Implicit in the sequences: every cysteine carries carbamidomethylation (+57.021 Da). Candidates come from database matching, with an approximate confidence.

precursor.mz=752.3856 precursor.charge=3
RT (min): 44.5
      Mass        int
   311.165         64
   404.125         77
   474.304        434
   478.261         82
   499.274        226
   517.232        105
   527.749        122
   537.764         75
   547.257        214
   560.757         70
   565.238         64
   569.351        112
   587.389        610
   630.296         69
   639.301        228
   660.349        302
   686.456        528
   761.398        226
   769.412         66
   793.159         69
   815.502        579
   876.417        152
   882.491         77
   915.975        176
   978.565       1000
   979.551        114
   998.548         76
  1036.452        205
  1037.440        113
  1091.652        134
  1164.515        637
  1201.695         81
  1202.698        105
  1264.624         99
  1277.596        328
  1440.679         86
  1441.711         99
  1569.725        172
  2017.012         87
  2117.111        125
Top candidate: DRFQLTDCQIYEVLSVIR - very high
Mass error: -2.9 ppm | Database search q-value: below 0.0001 | Neutral mass: 2254.135 Da | Order not shown by the fragments: D1-Q4, S15-R18
Interpreted peaks: {"474.304": "y4", "587.389": "y5", "686.456": "y6", "815.502": "y7", "978.565": "y8", "1091.652": "y9", "547.257": "b4", "660.349": "b5", "761.398": "b6", "876.417": "b7", "1036.452": "b8", "1164.515": "b9", "1277.596": "b10", "639.301": "b10 2+", "1440.679": "b11", "1569.725": "b12", "1201.695": "y10-H2O", "1202.698": "y10-NH3", "630.296": "b10-H2O 2+", "404.125": "internal DCQ"}

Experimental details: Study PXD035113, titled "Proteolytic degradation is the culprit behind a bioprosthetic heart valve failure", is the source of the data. The biological source of the sample is Homo sapiens. The sample was digested using trypsin. The instrument was maXis.